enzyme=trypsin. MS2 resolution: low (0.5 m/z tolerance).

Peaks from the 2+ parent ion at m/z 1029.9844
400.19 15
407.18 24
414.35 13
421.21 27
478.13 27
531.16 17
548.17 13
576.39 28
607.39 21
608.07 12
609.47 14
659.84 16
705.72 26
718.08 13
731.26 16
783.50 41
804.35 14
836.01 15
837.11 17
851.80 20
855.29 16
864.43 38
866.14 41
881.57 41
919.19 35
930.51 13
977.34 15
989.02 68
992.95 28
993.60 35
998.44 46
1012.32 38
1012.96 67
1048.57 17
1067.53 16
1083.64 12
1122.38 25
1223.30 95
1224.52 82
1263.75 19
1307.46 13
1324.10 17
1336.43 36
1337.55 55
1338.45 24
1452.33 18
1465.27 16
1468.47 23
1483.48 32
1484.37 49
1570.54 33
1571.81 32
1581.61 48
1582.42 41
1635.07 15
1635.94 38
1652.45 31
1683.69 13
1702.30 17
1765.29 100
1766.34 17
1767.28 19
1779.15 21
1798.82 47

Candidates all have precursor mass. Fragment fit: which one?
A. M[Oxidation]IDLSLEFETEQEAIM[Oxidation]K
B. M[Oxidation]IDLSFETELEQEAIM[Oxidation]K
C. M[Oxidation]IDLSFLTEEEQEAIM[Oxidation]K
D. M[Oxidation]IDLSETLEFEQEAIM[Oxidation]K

Best fit: C

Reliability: almost certain, 99%
Annotation:
* 407.18 = y3
* 478.13 = y4
* 548.17 = a5
* 659.84 = y11-H2O++
* 718.08 = y6-NH3
* 836.01 = b7
* 864.43 = y7
* 993.60 = y8
* 1122.38 = y9
* 1223.30 = y10
* 1336.43 = y11
* 1452.33 = b12
* 1483.48 = y12
* 1570.54 = y13
* 1581.61 = b13
* 1582.42 = b13 13C
* 1652.45 = b14
* 1683.69 = y14
* 1798.82 = y15